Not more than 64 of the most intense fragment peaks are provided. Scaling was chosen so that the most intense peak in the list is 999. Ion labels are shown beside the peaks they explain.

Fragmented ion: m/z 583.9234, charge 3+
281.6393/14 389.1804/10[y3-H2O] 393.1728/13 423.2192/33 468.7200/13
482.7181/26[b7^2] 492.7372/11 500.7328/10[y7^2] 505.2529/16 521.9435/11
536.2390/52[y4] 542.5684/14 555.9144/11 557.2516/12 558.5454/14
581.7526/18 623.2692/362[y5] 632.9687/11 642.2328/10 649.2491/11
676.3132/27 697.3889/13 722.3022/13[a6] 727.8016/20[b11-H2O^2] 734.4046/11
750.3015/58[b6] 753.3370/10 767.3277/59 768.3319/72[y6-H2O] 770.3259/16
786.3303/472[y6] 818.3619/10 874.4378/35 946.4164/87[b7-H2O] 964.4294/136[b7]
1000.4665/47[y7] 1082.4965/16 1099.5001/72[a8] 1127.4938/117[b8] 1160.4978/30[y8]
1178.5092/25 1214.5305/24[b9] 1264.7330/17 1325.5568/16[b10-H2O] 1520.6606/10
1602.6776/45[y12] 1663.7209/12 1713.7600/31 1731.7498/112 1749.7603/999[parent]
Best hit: FGHTFC[Carbamidomethyl]K[hydroxyisobutyryl]YSEEMK (strong, 90%)
Modifications: carbamidomethylation on C6 and hydroxyisobutyrylation on K7 | Formula: C78H112N18O24S2 | Theoretical neutral mass: 1748.7538 Da | Share of listed intensity explained: 81% | From protein: Transcriptional activator protein Pur-alpha (Pura, P42669) | Precursor neutral mass: 1748.748 Da

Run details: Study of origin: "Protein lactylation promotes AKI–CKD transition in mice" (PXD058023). Taxon: Mus musculus. Experimental condition: material: kidney. Protein digestion was performed with trypsin. The measurements were made on timsTOF Pro. Peaks come from MaxQuant's processed lists, in which most multiply charged fragments are given as 1+.